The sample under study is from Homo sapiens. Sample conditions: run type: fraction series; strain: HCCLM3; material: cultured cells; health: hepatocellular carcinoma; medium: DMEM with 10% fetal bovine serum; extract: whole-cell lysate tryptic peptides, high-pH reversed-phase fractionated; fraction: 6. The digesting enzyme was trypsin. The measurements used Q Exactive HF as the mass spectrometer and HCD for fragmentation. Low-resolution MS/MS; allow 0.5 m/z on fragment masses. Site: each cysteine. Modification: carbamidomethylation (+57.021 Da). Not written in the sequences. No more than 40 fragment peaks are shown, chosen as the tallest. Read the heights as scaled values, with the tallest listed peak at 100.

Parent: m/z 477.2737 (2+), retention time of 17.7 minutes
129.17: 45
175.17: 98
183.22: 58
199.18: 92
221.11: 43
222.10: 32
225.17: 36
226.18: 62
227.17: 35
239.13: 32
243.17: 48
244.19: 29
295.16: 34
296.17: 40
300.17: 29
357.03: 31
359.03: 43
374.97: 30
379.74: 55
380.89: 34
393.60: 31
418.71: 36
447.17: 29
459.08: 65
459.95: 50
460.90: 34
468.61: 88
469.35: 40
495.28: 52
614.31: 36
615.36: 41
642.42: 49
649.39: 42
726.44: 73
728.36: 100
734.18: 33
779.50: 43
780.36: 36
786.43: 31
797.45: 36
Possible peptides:
* RAPIGFHR [0.99]
Mass error: -2.8 ppm
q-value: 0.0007
Protein's organism: Homo sapiens
Precursor neutral mass: 952.533 Da
Peak identities:
- a1, 129.17
- y1, 175.17
- p-H2O^2, 468.61
- b5, 495.28
- b6, 642.42
- y6, 726.44
- b7, 779.50
- y7, 797.45